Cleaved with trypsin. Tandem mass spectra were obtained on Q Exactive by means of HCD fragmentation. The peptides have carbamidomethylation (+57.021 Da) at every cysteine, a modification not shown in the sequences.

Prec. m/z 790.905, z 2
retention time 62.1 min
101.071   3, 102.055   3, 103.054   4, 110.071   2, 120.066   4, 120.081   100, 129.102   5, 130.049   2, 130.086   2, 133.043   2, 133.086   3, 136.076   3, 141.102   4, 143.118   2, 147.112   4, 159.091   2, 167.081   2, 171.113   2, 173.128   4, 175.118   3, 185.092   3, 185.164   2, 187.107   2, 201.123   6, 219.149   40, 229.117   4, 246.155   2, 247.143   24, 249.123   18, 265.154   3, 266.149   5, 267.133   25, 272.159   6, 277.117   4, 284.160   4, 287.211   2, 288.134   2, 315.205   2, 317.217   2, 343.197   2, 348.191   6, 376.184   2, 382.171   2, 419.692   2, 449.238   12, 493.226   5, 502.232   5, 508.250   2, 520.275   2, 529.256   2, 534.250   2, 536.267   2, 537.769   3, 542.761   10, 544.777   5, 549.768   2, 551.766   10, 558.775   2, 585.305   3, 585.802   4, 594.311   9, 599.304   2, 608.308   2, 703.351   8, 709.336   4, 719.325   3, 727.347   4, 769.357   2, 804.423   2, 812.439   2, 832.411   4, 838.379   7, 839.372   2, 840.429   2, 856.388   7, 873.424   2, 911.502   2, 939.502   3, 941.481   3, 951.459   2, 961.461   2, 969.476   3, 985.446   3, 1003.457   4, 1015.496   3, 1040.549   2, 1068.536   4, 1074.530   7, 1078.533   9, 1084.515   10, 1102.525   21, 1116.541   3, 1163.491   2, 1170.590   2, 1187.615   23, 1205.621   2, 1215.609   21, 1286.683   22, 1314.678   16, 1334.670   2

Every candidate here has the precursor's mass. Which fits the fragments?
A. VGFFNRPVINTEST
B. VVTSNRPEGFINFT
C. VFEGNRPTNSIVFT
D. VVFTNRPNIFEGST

Option: C; peptide: VFEGNRPTNSIVFT.

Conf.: confident
Assigned peaks:
mz,ion
120.066,y1
267.133,y2
1205.621,y11
1334.670,y12
247.143,b2
376.184,b3
703.351,b6
1015.496,b9
508.250,b9^2
1102.525,b10
551.766,b10^2
1215.609,b11
608.308,b11^2
1314.678,b12
102.055,y1-H2O
249.123,y2-H2O
1187.615,y11-H2O
594.311,y11-H2O^2
1084.515,b10-H2O
542.761,b10-H2O^2
599.304,b11-H2O^2
219.149,a2
348.191,a3
1074.530,a10
1286.683,a12
173.128,SI-CO internal
201.123,SI internal
277.117,FE internal
120.081,immonium F